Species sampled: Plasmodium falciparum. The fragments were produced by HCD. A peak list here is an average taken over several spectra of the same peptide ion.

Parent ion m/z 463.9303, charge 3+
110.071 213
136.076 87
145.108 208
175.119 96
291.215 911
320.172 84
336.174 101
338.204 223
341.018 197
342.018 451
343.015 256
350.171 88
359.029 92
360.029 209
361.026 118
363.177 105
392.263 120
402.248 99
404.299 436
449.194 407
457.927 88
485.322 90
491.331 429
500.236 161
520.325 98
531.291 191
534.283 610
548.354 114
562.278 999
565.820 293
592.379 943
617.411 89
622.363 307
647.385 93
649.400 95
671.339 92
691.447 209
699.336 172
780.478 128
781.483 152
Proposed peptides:
* [+144.1021]-SC[+57.0215]GLHVTSIK[+144.1021] 0.99
Modifications: an iTRAQ 4-plex tag on the N-terminus, carbamidomethylation on C2 and an iTRAQ 4-plex tag on K10 | Elemental formula: C54[13C]6H104N16[15N]2O17S | Intensity explained: 59%
Identified fragments:
* 291.215 = y1
* 404.299 = y2
* 491.331 = y3
* 592.379 = y4
* 691.447 = y5
* 449.194 = b3
* 562.278 = b4
* 699.336 = b5
* 350.171 = b5²⁺
* 534.283 = a4
* 671.339 = a5
* 457.927 = parent-H2O³⁺
* 110.071 = immonium H
* 145.108 = whole tag